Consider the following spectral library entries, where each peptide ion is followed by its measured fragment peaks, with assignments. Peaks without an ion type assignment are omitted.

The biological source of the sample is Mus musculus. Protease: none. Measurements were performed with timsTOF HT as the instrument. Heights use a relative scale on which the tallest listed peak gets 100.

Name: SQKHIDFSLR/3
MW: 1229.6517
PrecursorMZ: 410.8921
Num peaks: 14
201.1232 11 int SL
288.1993 15 y2
350.1310 11 int DFS
375.2347 68 y3
379.2453 14 int KHI
444.2384 19 y7++
463.2403 60 b4-H2O
505.2807 14 y4-NH3
522.3022 100 y4
563.3133 12 y9-H2O++
619.3254 24 y5-H2O
637.3269 96 y5
750.4128 99 y6
887.4777 18 y7
Confidence: 0.99